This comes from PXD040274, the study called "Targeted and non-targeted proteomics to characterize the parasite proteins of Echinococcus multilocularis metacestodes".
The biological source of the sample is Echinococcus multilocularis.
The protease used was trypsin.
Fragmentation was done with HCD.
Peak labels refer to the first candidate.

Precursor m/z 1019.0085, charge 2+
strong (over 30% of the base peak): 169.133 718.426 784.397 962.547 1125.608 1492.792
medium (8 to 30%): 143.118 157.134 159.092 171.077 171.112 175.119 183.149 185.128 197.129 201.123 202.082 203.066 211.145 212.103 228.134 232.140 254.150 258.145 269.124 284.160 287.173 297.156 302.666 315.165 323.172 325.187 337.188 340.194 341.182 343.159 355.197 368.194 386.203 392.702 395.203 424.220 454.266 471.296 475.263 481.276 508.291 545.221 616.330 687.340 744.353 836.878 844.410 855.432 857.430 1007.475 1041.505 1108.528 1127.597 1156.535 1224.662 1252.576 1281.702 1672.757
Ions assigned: [(175.119, "y(1) +R"), (395.203, "y(3) +GY"), (508.291, "y(4) +L"), (718.426, "y(6) +PL"), (962.547, "y(8) +PF"), (1125.608, "y(9) +Y"), (1224.662, "y(10) +V"), (1281.702, "y(11) +G"), (1492.792, "y(13) +PN"), (203.066, "b(2) +SD"), (545.221, "b(5) +LND"), (269.124, "PNG internal"), (343.159, "DLN internal"), (368.194, "PNGV internal"), (471.296, "FPLL internal")]
Interpretation: SDLNDPNGVYPFPLLGYR, 0.99
Mods: none
Calculated mass: 2036.0003 Da
Mass error: +1.0 ppm
Matched intensity: 40%
Bonds covered: 10 of 17
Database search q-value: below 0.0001
Protein: Phospholipase B-like (EmuJ_000220500, A0A087W0Z8)
Residues: 500-517
Order not shown by the fragments: S1-D2, L3-D5, P6-N7, P11-F12, P13-L14, G16-Y17